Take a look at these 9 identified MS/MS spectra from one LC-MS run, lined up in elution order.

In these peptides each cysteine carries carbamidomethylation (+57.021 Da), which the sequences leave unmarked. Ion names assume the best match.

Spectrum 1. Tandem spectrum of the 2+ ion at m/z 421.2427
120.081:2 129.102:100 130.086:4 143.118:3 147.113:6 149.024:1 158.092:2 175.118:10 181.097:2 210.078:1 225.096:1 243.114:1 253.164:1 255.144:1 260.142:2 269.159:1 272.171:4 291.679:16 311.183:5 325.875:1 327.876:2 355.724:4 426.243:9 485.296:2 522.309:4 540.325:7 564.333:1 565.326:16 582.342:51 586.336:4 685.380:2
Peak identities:
175.118 → y(1)
272.171 → y(2)
485.296 → y(4)
582.342 → y(5)
291.679 → y(5)^2
355.724 → y(6)^2
260.142 → b(2)
158.092 → y(1)-17
255.144 → y(2)-17
565.326 → y(5)-17
243.114 → b(2)-17
311.183 → int(PGR)
What it could be:
1. MKPGRPR - 98%
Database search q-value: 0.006; Organism: Rattus norvegicus

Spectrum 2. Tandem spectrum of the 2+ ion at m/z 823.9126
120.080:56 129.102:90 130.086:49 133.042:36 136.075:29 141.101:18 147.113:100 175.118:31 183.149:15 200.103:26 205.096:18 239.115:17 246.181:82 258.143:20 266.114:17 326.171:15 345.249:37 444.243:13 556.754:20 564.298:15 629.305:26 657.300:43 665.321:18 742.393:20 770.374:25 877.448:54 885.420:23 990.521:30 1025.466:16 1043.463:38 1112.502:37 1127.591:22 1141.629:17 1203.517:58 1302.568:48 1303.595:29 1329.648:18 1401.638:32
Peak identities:
147.113 → y(1)
246.181 → y(2)
345.249 → y(3)
877.448 → y(8)
990.521 → y(9)
1127.591 → y(10)
564.298 → y(10)^2
1329.648 → y(12)
665.321 → y(12)^2
205.096 → b(2)
657.300 → b(6)
770.374 → b(7)
885.420 → b(8)
1043.463 → b(10)
1203.517 → b(11)
1302.568 → b(12)
1401.638 → b(13)
129.102 → y(1)-18
130.086 → y(1)-17
1025.466 → b(10)-18
629.305 → a(6)
742.393 → a(7)
258.143 → int(GIS)
120.080 → immonium F
133.042 → immonium C(cam)
What it could be:
1. FGISDHIDSACVVVK - 99%
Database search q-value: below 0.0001; Organism: Rattus norvegicus

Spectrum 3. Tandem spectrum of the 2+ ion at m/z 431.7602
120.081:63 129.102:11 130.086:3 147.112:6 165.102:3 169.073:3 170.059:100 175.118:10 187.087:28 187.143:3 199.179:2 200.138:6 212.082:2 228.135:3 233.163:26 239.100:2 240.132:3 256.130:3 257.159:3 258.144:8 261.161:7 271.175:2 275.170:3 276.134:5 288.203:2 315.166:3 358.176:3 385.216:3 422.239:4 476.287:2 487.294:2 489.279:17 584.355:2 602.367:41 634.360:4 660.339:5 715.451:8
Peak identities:
175.118 → y(1)
288.203 → y(2)
489.279 → y(4)
602.367 → y(5)
715.451 → y(6)
261.161 → b(2)
271.175 → y(2)-17
385.216 → y(3)-17
584.355 → y(5)-18
233.163 → a(2)
200.138 → int(NI-28)
228.135 → int(NI)
315.166 → int(LSN)
120.081 → immonium F
What it could be:
1. FLLSNIR - 99%
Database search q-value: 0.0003; Organism: Rattus norvegicus

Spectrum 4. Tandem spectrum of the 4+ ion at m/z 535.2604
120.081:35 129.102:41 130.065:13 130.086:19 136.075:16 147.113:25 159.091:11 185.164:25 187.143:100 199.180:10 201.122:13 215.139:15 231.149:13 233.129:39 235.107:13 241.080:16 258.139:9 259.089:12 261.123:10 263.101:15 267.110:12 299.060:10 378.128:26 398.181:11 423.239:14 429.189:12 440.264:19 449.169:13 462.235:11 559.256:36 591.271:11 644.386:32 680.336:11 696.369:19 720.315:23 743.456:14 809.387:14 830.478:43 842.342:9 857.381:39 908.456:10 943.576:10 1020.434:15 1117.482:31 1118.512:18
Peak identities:
147.113 → y(1)
462.235 → y(3)
591.271 → y(4)
720.315 → y(5)
857.381 → y(6)
429.189 → y(6)^2
1020.434 → y(7)
1117.482 → y(8)
559.256 → y(8)^2
423.239 → b(3)
680.336 → b(5)
809.387 → b(6)
908.456 → b(7)
129.102 → y(1)-18
130.086 → y(1)-17
398.181 → int(PYH)
842.342 → int(PYHEEW)
120.081 → immonium F
136.075 → immonium Y
159.091 → immonium W
What it could be:
1. KFFQEEVIPYHEEWEK - 99%
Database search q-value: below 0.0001; Organism: Rattus norvegicus

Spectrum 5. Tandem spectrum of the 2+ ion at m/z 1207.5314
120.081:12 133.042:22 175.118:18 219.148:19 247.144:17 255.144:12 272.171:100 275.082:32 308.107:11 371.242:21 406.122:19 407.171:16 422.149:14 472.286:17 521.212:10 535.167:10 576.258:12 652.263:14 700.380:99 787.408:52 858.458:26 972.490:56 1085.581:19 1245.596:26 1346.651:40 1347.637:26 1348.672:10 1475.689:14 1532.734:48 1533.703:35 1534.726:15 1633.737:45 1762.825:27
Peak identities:
175.118 → y(1)
272.171 → y(2)
371.242 → y(3)
472.286 → y(4)
700.380 → y(6)
787.408 → y(7)
858.458 → y(8)
972.490 → y(9)
1085.581 → y(10)
1245.596 → y(11)
1346.651 → y(12)
1475.689 → y(13)
1532.734 → y(14)
1633.737 → y(15)
1762.825 → y(16)
247.144 → b(2)
407.171 → b(3)
521.212 → b(4)
652.263 → b(5)
255.144 → y(2)-17
219.148 → a(2)
275.082 → int(CN)
308.107 → int(FC)
406.122 → int(CNM)
422.149 → int(FCN)
120.081 → immonium F
133.042 → immonium C(cam)
What it could be:
1. VFCNMETGETCINASPMTVPR - 99%
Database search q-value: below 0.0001; Organism: Rattus norvegicus

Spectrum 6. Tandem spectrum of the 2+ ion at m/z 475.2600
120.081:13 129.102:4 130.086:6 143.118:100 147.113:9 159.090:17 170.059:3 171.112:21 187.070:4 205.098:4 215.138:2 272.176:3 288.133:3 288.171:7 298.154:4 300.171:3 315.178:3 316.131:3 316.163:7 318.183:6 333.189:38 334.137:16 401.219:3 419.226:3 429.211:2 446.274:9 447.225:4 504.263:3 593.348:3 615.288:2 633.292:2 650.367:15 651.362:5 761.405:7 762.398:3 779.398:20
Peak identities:
147.113 → y(1)
333.189 → y(2)
446.274 → y(3)
593.348 → y(4)
650.367 → y(5)
779.398 → y(6)
171.112 → b(2)
129.102 → y(1)-18
130.086 → y(1)-17
315.178 → y(2)-18
316.163 → y(2)-17
761.405 → y(6)-18
143.118 → a(2)
187.070 → int(EG)
205.098 → int(GF)
272.176 → int(LW-28)
300.171 → int(LW)
334.137 → int(EGF)
447.225 → int(LEGF)
120.081 → immonium F
159.090 → immonium W
What it could be:
1. GLEGFLWK - 99%
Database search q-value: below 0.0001

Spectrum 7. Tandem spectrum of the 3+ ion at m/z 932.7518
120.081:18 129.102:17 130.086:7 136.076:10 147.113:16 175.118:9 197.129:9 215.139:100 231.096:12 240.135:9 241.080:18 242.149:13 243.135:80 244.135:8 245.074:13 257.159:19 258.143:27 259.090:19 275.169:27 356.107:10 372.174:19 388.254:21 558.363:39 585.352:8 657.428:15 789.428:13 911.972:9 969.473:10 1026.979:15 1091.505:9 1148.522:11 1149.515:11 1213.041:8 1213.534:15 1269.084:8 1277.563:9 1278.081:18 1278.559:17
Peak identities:
147.113 → y(1)
275.169 → y(2)
388.254 → y(3)
558.363 → y(5)
657.428 → y(6)
789.428 → y(14)^2
1148.522 → y(20)^2
1213.041 → y(21)^2
1277.563 → y(22)^2
243.135 → b(2)
372.174 → b(3)
129.102 → y(1)-18
130.086 → y(1)-17
257.159 → y(2)-18
258.143 → y(2)-17
215.139 → a(2)
231.096 → int(EE-28)
241.080 → int(EE-18)
242.149 → int(IQ)
245.074 → int(ED)
259.090 → int(EE)
120.081 → immonium F
1213.534 → y(21)^2+i
What it could be:
1. LEEEDEDDEDGERGCTFLVGLIQK - 90%
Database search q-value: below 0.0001

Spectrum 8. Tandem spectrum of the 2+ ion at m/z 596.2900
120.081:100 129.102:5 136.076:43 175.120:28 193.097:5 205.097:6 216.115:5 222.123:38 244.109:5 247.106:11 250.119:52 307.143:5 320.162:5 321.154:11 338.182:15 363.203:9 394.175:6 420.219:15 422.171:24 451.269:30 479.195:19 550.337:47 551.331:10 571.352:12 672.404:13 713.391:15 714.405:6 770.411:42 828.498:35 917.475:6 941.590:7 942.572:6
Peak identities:
175.120 → y(1)
338.182 → y(2)
451.269 → y(3)
550.337 → y(4)
713.391 → y(5)
770.411 → y(6)
917.475 → y(7)
422.171 → b(3)
479.195 → b(4)
321.154 → y(2)-17
247.106 → a(2)
394.175 → a(3)
205.097 → int(FG)
320.162 → int(GYV)
120.081 → immonium F
136.076 → immonium Y
What it could be:
1. [-17.0265]-QYFGYVLYR - 90%
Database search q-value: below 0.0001; Organism: Rattus norvegicus

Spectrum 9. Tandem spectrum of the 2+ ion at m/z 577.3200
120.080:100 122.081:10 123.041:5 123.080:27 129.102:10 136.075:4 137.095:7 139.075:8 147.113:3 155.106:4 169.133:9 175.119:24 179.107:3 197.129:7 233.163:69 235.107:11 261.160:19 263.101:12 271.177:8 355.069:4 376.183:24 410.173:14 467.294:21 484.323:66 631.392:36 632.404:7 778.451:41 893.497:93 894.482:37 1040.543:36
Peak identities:
175.119 → y(1)
484.323 → y(4)
631.392 → y(5)
778.451 → y(6)
893.497 → y(7)
1040.543 → y(8)
261.160 → b(2)
376.183 → b(3)
271.177 → y(2)-17
467.294 → y(4)-17
233.163 → a(2)
169.133 → int(PV-28)
197.129 → int(PV)
235.107 → int(FD-28)
263.101 → int(FD)
410.173 → int(FDF)
120.080 → immonium F
What it could be:
1. IFDFFPVLR - 99%
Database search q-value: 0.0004; Organism: Rattus norvegicus

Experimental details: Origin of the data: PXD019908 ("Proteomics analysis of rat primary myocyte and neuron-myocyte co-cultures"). Sample organism: Rattus norvegicus. Enzymatic digestion was performed using trypsin. The experiment used Q Exactive as its mass spectrometer.